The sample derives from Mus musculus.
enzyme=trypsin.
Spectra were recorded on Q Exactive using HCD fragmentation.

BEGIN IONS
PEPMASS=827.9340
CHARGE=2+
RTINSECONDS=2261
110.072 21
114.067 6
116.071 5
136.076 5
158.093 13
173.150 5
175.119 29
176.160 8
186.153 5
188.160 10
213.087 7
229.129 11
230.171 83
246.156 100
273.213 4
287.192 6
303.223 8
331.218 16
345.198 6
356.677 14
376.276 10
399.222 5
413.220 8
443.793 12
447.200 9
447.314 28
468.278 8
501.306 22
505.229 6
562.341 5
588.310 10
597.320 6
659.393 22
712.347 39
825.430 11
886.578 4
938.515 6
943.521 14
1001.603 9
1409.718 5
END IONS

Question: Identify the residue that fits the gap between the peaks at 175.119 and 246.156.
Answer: Peak-to-peak difference 71.037; matches alanine (A), residue mass 71.037.

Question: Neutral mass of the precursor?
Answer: 1653.853 Da, from (m/z − 1.00728) × 2.

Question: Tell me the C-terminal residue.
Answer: Arginine, R.

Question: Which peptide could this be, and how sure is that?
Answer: [TMT6plex]-THEDILENLDAR
Confidence: near certain

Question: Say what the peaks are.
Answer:
  175.12 y1
  246.16 y2
  588.31 y5
  943.52 y8
  331.22 b1
  468.28 b2
  597.32 b3
  712.35 b4
  825.43 b5
  938.52 b6
  1409.72 b10
  158.09 y1-NH3
  229.13 y2-NH3
  303.22 a1
  110.07 immonium H
  230.17 tag ion

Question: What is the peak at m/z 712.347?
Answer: m/z 712.347 represents b4, namely the first 4 residues (THED), charge 1+.

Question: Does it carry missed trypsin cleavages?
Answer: Zero missed sites.

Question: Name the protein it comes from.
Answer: 3-mercaptopyruvate sulfurtransferase (Mpst, Q99J99), residues 165 to 176.

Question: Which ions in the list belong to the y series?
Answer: y1, y2, y5 and y8.